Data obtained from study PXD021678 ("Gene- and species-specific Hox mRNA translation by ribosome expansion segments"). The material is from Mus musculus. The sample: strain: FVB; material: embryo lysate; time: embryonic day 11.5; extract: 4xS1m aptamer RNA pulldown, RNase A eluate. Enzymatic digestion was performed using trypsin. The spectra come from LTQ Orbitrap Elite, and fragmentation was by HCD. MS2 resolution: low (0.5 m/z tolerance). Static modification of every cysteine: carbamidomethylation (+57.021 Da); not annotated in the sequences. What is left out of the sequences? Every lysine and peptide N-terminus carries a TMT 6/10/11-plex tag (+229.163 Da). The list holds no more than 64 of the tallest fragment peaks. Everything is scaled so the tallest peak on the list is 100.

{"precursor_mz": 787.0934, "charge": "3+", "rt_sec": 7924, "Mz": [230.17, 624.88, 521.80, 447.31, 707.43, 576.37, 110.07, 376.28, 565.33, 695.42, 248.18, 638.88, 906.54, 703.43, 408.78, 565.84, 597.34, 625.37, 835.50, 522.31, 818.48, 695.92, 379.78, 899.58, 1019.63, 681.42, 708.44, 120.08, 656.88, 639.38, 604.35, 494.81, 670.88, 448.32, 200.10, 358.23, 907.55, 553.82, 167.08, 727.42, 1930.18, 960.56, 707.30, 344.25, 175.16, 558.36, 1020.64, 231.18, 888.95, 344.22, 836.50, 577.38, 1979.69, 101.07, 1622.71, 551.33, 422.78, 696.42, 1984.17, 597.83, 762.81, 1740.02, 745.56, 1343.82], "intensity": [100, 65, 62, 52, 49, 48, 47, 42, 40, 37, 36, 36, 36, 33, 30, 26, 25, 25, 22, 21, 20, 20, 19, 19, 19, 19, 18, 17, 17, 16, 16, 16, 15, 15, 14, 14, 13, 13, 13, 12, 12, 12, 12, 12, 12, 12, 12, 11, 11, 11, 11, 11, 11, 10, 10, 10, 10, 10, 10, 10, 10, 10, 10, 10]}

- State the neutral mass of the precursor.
  2358.258 Da = 3 × (m/z − 1.00728).

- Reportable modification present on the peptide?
  Yes. What should be reported: oxidation on M4.

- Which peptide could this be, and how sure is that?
  QKEM(+15.99)DSFLAQMEAK
Probability: 0.99

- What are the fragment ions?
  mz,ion
376.28,y1
447.31,y2
576.37,y3
707.43,y4
835.50,y5
906.54,y6
1019.63,y7
358.23,b1
422.78,b3++
553.82,b5++
597.34,b6++
670.88,b7++
727.42,b8++
762.81,b9++
558.36,y3-H2O
120.08,immonium F
448.32,y2 isotope
577.38,y3 isotope
708.44,y4 isotope
836.50,y5 isotope
907.55,y6 isotope
1020.64,y7 isotope